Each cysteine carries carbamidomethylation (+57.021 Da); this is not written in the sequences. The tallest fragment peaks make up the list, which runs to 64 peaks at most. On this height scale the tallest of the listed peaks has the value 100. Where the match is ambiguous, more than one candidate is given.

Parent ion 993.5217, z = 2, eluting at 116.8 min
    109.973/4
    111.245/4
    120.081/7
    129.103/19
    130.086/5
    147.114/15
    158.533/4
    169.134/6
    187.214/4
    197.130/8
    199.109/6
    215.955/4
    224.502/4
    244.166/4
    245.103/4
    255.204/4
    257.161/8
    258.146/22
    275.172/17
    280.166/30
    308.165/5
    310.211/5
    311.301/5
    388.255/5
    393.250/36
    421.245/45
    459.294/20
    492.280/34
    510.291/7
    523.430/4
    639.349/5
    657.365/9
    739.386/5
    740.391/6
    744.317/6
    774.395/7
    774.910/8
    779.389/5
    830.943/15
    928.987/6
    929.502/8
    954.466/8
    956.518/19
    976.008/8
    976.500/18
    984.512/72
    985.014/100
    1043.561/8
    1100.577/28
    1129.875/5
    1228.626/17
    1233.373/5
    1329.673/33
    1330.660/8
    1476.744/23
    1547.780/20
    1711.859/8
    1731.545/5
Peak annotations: y1 = 147.114, y2 = 275.172, y3 = 388.255, y4 = 459.294, y8 = 956.518, y9 = 1043.561, y10 = 1100.577, y11 = 1228.626, y12 = 1329.673, y13 = 1476.744, y14 = 1547.780, y14++ = 774.395, y15++ = 830.943, y17++ = 928.987, b5 = 510.291, b6 = 657.365, b16 = 1711.859, y1-H2O = 129.103, y1-NH3 = 130.086, y2-H2O = 257.161, y2-NH3 = 258.146, b3-H2O = 308.165, b4-H2O = 421.245, b5-H2O = 492.280, b6-H2O = 639.349, b7-H2O = 740.391, a2 = 199.109, precursor-H2O++ = 984.512, precursor-NH3++ = 985.014, internal PV-CO = 169.134, internal PV = 197.130, internal PVL = 310.211, imm(F) = 120.081
Candidates, best first:
1. EPVLAFTQGSPERDALQK (prob. 0.99)
Chemical formula: C87H140N24O29 | Monoisotopic mass: 1985.0218 Da | Source protein: Delta-1-pyrroline-5-carboxylate dehydrogenase, mitochondrial (ALDH4A1, P30038) | Precursor neutral mass: 1985.029 Da

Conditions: The sample is from Homo sapiens. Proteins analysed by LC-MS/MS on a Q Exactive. Sample conditions: method: Q Exactive, LC-MS/MS. Ions fragmented via HCD.